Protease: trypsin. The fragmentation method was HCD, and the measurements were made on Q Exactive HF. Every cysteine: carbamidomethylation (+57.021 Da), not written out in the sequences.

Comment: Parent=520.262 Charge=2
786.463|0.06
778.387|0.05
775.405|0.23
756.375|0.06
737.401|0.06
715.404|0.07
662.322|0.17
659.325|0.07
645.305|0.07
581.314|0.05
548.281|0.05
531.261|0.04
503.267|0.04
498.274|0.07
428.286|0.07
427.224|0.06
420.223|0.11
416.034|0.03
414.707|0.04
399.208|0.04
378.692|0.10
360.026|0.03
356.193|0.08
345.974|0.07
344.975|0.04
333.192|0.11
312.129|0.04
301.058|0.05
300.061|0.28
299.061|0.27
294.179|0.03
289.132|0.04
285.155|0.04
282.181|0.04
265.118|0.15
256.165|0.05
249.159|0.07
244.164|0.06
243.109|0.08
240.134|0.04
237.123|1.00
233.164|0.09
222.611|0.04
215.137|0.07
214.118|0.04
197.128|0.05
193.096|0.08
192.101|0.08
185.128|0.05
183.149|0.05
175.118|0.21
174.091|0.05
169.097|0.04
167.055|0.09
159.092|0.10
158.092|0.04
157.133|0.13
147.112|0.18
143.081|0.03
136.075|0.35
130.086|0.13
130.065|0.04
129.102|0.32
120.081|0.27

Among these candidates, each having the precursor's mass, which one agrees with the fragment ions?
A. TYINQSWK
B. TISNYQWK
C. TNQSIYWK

A, namely TYINQSWK.

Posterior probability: 99%
Peak labels: y1+ (147.112), y2+ (333.192), y3+ (420.223), y4+ (548.281), y5+ (662.322), y6+ (775.405), b2+ (265.118), y1-H2O+ (129.102), y1-NH3+ (130.086), a2+ (237.123), int(NQ) (243.109), int(INQ) (356.193), immonium Y (136.075), immonium W (159.092)